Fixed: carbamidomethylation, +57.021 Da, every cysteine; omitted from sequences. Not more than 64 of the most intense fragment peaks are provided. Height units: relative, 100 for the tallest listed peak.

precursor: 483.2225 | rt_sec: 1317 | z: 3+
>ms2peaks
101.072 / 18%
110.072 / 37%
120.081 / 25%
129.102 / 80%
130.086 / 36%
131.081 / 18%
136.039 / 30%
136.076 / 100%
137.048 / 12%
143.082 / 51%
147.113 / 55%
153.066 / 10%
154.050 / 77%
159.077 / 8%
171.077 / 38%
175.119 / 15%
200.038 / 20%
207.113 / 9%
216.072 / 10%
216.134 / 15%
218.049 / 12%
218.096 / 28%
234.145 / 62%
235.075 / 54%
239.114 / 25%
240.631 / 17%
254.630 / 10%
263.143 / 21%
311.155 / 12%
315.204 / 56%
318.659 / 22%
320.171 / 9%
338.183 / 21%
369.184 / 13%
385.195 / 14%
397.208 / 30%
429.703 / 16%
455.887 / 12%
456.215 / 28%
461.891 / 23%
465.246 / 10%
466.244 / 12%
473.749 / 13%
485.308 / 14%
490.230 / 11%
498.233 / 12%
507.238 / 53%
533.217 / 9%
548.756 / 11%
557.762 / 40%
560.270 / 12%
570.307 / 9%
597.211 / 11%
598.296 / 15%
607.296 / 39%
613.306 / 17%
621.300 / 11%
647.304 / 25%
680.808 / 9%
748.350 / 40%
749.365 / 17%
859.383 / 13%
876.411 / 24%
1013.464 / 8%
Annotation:
- y1+ +K, 147.11
- y2+ +S, 234.15
- y3+ +Y, 397.21
- y4+ +Y, 560.27
- y5+ +S, 647.30
- y6+ +T, 748.35
- y7+ +Q, 876.41
- y8+ +H, 1013.46
- y8++, 507.24
- y9++ +T, 557.76
- y10++ +V, 607.30
- y11++ +M[Oxidation], 680.81
- b2+ +SM[Oxidation], 235.08
- y1-H2O+, 129.10
- y1-NH3+, 130.09
- y2-H2O+, 216.13
- y7-NH3+, 859.38
- y7-H2O++, 429.70
- y8-H2O++, 498.23
- y9-H2O++, 548.76
- y10-H2O++, 598.30
- b2-CH4SO+, 171.08
- p-CH4SO+++, 461.89
- int. TH, 239.11
- int. VTH-H2O, 320.17
- int. VTH, 338.18
- int. VTHQ, 466.24
- Q immonium, 101.07
- H immonium, 110.07
- Y immonium, 136.08
Peptide call: SM[Oxidation]VTHQTSYYSK
Posterior probability: 0.99
Mods: oxidation on M2 | Formula: C62H94N16O22S | Calculated monoisotopic mass: 1446.6449 Da | Bonds covered: 11 of 11 | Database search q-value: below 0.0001

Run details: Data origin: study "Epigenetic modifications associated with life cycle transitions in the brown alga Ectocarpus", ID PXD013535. The sample was sourced from Ectocarpus siliculosus. Conditions of this sample: strain: Ec32; material: histones from isolated nuclei; extract: acid-extracted histones, SDS-PAGE gel band, protease digest. Proteolysis was carried out with trypsin. MS/MS on Q Exactive HF-X, fragmentation by HCD.